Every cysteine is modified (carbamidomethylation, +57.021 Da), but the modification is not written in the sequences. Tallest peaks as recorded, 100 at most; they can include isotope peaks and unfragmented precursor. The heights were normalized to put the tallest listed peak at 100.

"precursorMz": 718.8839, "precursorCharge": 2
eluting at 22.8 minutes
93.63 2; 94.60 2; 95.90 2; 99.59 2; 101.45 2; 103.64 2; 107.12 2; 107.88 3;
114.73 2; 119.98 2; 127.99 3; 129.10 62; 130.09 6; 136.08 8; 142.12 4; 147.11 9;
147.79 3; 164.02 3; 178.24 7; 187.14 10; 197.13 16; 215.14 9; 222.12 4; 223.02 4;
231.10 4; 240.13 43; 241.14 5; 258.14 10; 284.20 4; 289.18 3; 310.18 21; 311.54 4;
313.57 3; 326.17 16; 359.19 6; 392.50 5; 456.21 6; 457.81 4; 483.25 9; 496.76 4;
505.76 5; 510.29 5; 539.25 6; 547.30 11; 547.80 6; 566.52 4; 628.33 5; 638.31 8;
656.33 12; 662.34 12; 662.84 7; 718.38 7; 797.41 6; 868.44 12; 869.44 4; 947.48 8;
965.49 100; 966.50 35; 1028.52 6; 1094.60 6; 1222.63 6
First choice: ITEKPAGTETVYK
Probability: 0.99
Runners-up: -
Modifications: none; Elemental formula: C64H105N15O22; Theoretical neutral mass: 1435.7559 Da; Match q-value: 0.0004; Precursor neutral mass: 1435.753 Da; Order taken from the database: G7-E9
Fragment matches: 129.10 (y1-H2O); 130.09 (y1-NH3); 136.08 (imm. Y); 147.11 (y1); 187.14 (a2); 197.13 (b2-H2O); 215.14 (b2); 231.10 (internal TE); 240.13 (internal EK-H2O); 241.14 (internal EK-H2O 13C); 258.14 (internal EK); 310.18 (y2); 326.17 (b3-H2O); 359.19 (internal TEK); 456.21 (internal PAGTE); 483.25 (y9²⁺); 505.76 (b10-H2O²⁺); 510.29 (y4); 547.30 (y10²⁺); 547.80 (y10²⁺ 13C); 662.34 (y12²⁺); 662.84 (y12²⁺ 13C); 797.41 (y7); 868.44 (y8); 869.44 (y8 13C); 947.48 (y9-H2O); 965.49 (y9); 966.50 (y9 13C); 1028.52 (b10); 1222.63 (y11)

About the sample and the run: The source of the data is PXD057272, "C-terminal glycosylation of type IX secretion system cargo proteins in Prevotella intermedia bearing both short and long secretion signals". Organism(s): Prevotella intermedia ATCC 25611 = DSM 20706. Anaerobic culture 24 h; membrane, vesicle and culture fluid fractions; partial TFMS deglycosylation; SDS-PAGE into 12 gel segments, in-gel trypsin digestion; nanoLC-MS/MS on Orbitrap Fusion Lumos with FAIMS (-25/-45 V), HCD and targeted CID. Conditions of this sample: strain: ATCC 25611; medium: brain-heart infusion and tryptic soy broth with hemin, vitamin K and cysteine; time: 24 h growth. Digestion protease: trypsin. The mass spectrometer used for acquisition was Orbitrap Fusion Lumos.